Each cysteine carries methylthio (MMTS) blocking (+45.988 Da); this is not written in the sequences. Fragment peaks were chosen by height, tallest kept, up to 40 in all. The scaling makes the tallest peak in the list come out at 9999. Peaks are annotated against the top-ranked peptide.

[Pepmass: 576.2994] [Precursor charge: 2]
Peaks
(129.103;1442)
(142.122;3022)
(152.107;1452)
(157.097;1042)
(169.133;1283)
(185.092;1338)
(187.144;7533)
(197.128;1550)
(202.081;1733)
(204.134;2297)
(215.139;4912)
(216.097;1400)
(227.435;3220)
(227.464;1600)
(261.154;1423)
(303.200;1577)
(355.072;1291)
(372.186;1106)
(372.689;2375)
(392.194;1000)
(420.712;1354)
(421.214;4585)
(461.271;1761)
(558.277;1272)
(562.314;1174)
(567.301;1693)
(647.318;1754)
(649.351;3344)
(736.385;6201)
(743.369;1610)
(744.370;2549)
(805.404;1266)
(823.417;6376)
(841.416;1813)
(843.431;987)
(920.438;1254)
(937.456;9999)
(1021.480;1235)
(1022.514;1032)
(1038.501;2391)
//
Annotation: y2 +GK = 204.134 | y3 +V = 303.200 | y5 +GT = 461.271 | y6 +T = 562.314 | y7 +S = 649.351 | y8 +S = 736.385 | y9 +S = 823.417 | y10 +N = 937.456 | y11 +T = 1038.501 | b2 +LT = 215.139 | y1-18 = 129.103 | y9-18 = 805.404 | y10-17 = 920.438 | y11-17 = 1021.480 | b2-18 = 197.128 | a2 = 187.144 | p-18^2+ = 567.301 | int. VG = 157.097 | int. NS = 202.081 | int. TN = 216.097
Best candidate: LTNSSSTGTVGK [0.99]
Modifications: none; Chemical formula: C46H82N14O20; Calculated monoisotopic mass: 1150.5830 Da; Error: +1.1 ppm; Intensity explained: 63%; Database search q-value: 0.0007; Organism: Homo sapiens; Stretches of unproven order: G8-T9, G11-K12

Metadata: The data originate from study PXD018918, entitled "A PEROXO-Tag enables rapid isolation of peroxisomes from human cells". Taxon: Homo sapiens. Sample conditions: strain: HEK293T; material: whole-cell lysate; extract: none (whole-cell digest); pool: Control-PEROXO and HA-PEROXO cells combined, high pH fractionated. Digest: trypsin. The experiment used Q Exactive HF-X as its mass spectrometer.